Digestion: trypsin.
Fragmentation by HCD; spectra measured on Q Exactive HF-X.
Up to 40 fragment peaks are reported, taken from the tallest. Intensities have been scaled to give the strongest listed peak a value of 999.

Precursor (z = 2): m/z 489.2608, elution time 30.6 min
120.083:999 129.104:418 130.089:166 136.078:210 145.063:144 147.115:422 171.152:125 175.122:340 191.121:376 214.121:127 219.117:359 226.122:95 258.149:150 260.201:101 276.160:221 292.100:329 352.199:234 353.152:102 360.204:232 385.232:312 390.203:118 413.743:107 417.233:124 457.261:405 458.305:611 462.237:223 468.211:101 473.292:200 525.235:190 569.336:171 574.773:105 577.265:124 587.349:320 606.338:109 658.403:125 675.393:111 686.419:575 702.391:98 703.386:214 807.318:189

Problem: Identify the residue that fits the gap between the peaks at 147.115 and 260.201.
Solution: The peaks are 113.086 apart, matching leucine or isoleucine (L/I) with residue mass 113.084.

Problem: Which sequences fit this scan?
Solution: SGM[+15.9949]VEPTIK
Estimated probability: 0.99

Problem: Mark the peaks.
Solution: 129.104 y1-18, 130.089 y1-17, 145.063 b2, 147.115 y1, 260.201 y2, 292.100 b3, 385.232 y7-64(2+), 417.233 y7(2+), 457.261 p-64(2+), 458.305 y4, 569.336 y5-18, 587.349 y5, 686.419 y6

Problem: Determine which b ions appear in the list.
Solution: b2 and b3.

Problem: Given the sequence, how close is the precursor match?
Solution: Error in ppm: +17.5 (calculated m/z 489.2522).

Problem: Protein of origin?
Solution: 2,3-bisphosphoglycerate-independent phosphoglycerate mutase (gpmI, A0A2R7ZYQ7, Carnobacterium divergens), residues 406 to 414; it is shared, with other genes numbering 3.

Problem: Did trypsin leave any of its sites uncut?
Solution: None.